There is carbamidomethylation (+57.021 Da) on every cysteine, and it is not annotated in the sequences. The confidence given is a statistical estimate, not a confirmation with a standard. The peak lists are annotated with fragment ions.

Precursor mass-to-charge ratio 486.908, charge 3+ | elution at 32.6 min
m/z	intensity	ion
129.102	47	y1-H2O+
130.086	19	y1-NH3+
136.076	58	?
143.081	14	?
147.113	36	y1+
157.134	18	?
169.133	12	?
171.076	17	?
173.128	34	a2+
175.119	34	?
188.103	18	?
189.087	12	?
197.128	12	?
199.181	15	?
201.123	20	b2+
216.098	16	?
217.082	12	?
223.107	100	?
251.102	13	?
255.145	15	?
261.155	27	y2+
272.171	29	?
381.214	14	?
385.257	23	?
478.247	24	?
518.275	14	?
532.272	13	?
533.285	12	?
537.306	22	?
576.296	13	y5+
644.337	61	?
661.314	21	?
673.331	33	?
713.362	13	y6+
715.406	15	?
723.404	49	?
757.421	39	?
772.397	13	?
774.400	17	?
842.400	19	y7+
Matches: {"LSTDTVEHSLDNK": 0.99}
Elemental formula: C60H99N17O25 | Calculated mass: 1457.6998 Da | Protein: Caspase-2 (CASP2, P42575) | Position in protein: 156-168 | Observed mass: 1457.702 Da | Order not fixed by the main ion series: L1-S2, T3-V6, S9-D11

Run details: The material is from Homo sapiens. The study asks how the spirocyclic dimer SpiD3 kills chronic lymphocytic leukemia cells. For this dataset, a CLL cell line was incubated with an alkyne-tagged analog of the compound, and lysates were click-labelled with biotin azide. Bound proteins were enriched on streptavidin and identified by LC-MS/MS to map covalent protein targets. Sample conditions: strain: OSU-CLL; material: cells; treatment: alkyne-tagged analog 19; time: 2 h; extract: click-chemistry biotin azide streptavidin pull-down, tryptic digest. enzyme=trypsin. The fragmentation method was HCD, and the measurements were made on Orbitrap Fusion Lumos.